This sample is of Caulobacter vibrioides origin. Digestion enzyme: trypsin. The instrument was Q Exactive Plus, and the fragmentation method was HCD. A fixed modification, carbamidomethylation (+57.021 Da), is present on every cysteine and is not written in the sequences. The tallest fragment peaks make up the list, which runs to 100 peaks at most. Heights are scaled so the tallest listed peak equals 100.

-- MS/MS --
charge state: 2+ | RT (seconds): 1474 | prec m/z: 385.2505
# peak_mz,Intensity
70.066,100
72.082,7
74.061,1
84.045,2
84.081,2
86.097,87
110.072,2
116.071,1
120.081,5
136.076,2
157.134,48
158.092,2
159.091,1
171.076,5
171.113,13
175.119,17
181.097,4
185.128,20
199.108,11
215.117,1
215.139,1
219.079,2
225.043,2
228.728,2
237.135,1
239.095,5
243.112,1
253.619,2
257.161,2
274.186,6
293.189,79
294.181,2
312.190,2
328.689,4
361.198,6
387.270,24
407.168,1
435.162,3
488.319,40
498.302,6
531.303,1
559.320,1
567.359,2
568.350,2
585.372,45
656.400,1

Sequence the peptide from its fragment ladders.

The precursor ion (m/z 385.2505, charge 2+) has a neutral mass of 768.486 Da.

y series, C-terminal end first, starting from the mass of water plus a proton (19.018):
y1 175.119: +156.101 = R
y2 274.186: +99.067 = V
y3 387.270: +113.084 = L/I
y4 488.319: +101.049 = T
y5 585.372: +97.053 = P
From the end of the y ladder to the whole peptide (MH+): 184.12 = a gap that fits A + L/I (order open)

Result: {184.12}PTLVR, incomplete where a mass is shown. L is written for L/I.

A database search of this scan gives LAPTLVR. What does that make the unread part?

LA weighs 184.121, for the gap of 184.12.
Whole peptide: calculated 768.486 Da, measured 768.486.

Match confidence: 0.99
Ion assignments: 70.07 [immonium P], 72.08 [immonium V], 74.06 [immonium T], 86.10 [immonium L/I], 157.13 [a2], 158.09 [y1-NH3], 171.11 [int. PT-CO], 175.12 [y1], 181.10 [int. PT-H2O], 185.13 [b2], 199.11 [int. PT], 215.14 [int. TL], 257.16 [y2-NH3], 274.19 [y2], 293.19 [y5^2], 294.18 [int. PTL-H2O], 312.19 [int. PTL], 387.27 [y3], 488.32 [y4], 567.36 [y5-H2O], 568.35 [y5-NH3], 585.37 [y5]